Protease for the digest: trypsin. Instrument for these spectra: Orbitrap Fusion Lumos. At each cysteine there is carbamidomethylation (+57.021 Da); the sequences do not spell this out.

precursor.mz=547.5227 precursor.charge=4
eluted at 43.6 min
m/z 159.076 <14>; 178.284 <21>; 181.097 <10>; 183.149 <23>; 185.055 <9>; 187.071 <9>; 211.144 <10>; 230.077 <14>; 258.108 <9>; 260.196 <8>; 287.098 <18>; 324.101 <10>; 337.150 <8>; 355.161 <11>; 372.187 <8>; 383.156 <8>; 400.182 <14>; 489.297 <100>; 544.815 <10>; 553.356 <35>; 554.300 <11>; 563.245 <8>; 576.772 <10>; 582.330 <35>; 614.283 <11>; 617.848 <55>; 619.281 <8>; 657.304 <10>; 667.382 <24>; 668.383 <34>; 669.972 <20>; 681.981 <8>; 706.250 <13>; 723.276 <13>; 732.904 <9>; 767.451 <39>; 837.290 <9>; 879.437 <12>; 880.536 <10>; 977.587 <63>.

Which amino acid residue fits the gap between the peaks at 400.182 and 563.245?
Between the peaks lies a gap of 163.063, matching tyrosine (Y), for which the residue mass is 163.063.

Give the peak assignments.
y8 2+ (489.297), y8 (977.587), y11 2+ (617.848), y6 (767.451), y4 (553.356), y10 2+ (582.330), y5 (668.383), y12 2+ (667.382), PI-CO internal (183.149), b3 (287.098), b4 (400.182), b2 (230.077), GE-CO internal (159.076), b6 (723.276), b6-NH3 (706.250), AGEP internal (355.161), y9-H2O 2+ (544.815), y7 (880.536), YC internal (324.101), PI internal (211.144), AGE internal (258.108), y13 2+ (732.904), GE internal (187.071), b7-NH3 (837.290), b4-NH3 (383.156), a4 (372.187), b5 (563.245)

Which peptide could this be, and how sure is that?
* DNGIYCMVAGEPIVDHIRK	99%

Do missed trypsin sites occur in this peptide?
Cleavage was missed after R18, for a total of 1.

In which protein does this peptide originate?
Hydrogenase-2 small chain (hybO, P69743), residues 125 to 143.